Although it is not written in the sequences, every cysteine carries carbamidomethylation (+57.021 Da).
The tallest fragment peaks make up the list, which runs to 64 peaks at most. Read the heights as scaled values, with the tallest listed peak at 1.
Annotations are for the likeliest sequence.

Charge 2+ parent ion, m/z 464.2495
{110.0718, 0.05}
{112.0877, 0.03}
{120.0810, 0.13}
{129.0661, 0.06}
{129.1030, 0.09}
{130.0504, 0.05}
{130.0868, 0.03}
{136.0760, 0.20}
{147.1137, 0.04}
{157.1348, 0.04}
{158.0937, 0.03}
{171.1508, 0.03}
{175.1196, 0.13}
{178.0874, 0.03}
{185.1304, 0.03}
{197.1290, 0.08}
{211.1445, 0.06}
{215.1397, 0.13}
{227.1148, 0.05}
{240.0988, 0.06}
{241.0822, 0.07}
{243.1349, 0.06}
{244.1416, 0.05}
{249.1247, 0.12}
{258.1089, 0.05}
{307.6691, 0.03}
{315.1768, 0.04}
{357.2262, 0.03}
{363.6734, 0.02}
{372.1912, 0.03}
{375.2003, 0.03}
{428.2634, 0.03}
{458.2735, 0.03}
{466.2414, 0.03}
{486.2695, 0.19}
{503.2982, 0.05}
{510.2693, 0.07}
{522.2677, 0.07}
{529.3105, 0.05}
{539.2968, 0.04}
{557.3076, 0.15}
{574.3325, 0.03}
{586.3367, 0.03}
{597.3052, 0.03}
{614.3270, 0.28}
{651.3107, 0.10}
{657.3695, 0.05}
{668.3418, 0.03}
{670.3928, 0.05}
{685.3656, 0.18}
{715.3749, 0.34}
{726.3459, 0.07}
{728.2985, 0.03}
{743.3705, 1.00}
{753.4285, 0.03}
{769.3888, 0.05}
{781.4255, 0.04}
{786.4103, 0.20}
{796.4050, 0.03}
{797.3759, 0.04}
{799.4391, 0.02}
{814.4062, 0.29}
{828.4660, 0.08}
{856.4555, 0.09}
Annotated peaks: 175.1196 [y1 +R] | 557.3076 [y5] | 614.3270 [y6 +G] | 307.6691 [y6 2+] | 685.3656 [y7 +A] | 814.4062 [y8 +Q[+0.9840]] | 243.1349 [b2 +IQ[+0.9840]] | 158.0937 [y1-NH3] | 539.2968 [y5-H2O] | 597.3052 [y6-NH3] | 668.3418 [y7-NH3] | 796.4050 [y8-H2O] | 797.3759 [y8-NH3] | 215.1397 [a2] | 258.1089 [int. Q[+0.9840]AG] | 112.0877 [immonium R-NH3]
Potential peptides:
- IQ[+0.9840]AGDPVAR - 99%
Theoretical neutral mass: 926.4821 Da
Explained intensity: 27%
Bonds covered: 5 of 8

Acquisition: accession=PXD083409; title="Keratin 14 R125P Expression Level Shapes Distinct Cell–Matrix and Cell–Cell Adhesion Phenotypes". The biological material was derived from Homo sapiens. Conditions of this sample: material: integrin adhesion complexes from keratinocytes; time: 72 h culture; extract: DTBP-crosslinked integrin adhesion complex isolation, in-gel trypsin digestion. Protein cleavage by trypsin. Run on Q Exactive HF.